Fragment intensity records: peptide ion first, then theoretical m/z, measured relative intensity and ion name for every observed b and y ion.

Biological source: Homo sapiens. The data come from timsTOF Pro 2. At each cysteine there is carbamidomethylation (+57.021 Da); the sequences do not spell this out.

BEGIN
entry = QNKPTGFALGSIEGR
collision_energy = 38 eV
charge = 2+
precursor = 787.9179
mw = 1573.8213
m/z  RA  ion
371.20  604  b3
561.30  999  y5
618.32  764  y6
731.40  781  y7
802.44  756  y8
957.52  411  b9
1107.58  604  y11
1204.63  579  y12
1400.72  588  b14
END

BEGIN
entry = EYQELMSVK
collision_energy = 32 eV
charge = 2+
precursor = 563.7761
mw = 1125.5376
m/z  RA  ion
246.18  189  y2
293.11  368  b2
333.21  673  y3
421.17  221  b3
464.25  722  y4
550.21  132  b4
577.34  999  y5
663.30  152  b5
706.38  961  y6
794.34  113  b6
834.44  675  y7
997.50  113  y8
END

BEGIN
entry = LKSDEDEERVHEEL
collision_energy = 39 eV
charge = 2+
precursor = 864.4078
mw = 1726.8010
m/z  RA  ion
527.25  648  y4
911.46  999  y7
946.40  107  b8
1102.50  143  b9
1338.63  434  b11
1486.63  464  y12
END

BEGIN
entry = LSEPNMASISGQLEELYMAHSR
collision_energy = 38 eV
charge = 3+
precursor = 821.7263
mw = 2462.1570
m/z  RA  ion
330.17  509  b3
399.21  392  y3
470.25  436  y4
503.74  651  y8++
568.26  730  y9++
601.29  441  y5
624.81  999  y10++
717.35  543  y12++
743.34  407  b7
760.86  999  y13++
764.35  803  y6
817.40  539  y14++
830.37  543  b8
860.92  666  y15++
877.43  220  y7
896.44  563  y16++
961.96  788  y17++
1006.48  407  y8
1018.98  568  y18++
1067.51  891  y19++
1135.52  495  y9
1248.60  279  y10
END

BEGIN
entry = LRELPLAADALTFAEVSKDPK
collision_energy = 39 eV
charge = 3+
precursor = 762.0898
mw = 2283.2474
m/z  RA  ion
244.17  754  y2
490.28  981  b9++
574.32  532  y5
722.46  736  b6
793.49  610  b7
802.43  455  y7
864.53  515  b8
873.47  706  y8
979.56  999  b9
1020.54  544  y9
1021.05  867  b19++
1050.59  539  b10
1121.58  120  y10
1163.68  497  b11
END

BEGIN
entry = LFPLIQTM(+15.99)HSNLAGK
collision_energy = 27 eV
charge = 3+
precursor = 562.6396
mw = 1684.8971
m/z  RA  ion
261.16  401  b2
551.77  514  y10++
589.33  477  y6
608.31  698  y11++
649.83  539  b11++
664.85  589  y12++
713.38  999  y13++
726.39  79  y7
873.42  464  y8
974.47  543  y9
1298.66  401  b11
END

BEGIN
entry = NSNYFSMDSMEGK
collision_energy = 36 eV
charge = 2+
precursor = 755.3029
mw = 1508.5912
m/z  RA  ion
316.13  371  b3
464.22  637  y4
479.19  227  b4
551.25  407  y5
626.26  168  b5
666.28  999  y6
797.32  236  y7
844.33  194  b7
884.35  736  y8
959.36  476  b8
1031.42  440  y9
1046.39  302  b9
1177.43  329  b10
1194.48  362  y10
1308.52  518  y11
END